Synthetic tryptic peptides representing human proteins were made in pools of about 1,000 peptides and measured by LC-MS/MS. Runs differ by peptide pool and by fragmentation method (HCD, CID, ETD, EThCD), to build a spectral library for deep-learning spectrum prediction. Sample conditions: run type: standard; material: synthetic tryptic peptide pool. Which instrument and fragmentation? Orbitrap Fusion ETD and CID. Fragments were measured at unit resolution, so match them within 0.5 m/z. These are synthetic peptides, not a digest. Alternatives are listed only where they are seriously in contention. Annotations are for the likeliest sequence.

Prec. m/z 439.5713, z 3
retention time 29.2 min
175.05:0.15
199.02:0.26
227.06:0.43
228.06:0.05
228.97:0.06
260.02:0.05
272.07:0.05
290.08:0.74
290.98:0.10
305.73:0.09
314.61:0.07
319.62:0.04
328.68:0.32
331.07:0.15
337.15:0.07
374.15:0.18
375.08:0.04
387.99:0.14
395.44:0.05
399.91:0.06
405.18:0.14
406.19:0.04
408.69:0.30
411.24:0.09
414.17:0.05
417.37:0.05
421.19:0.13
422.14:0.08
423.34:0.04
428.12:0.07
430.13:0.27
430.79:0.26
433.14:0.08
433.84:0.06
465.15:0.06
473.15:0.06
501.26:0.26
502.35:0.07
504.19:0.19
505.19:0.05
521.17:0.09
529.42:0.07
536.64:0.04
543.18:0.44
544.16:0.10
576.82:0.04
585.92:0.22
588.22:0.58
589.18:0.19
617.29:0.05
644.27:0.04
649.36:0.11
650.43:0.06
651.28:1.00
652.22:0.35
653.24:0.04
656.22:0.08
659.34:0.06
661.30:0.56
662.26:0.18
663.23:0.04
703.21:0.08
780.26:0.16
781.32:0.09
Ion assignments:
y(2) 260.02
b(5)(2+) 328.68
y(5)(2+) 331.07
y(6)(2+) or y(3) 387.99
b(6)(2+) 408.69
b(3) 414.17
b(7)(2+) 465.15
y(4) 501.26
y(4) 13C 502.35
b(8)(2+) 529.42
b(4) 543.18
b(4) 13C 544.16
b(9)(2+) 585.92
b(5) 656.22
y(5) 661.30
y(5) 13C 662.26
Assignment: REQELC[+57.0215]LQLK 99%
Modifications: carbamidomethylation on C6 | Chemical formula: C55H97N17O18S | Mass error: +0.2 ppm | Explained intensity: 30% | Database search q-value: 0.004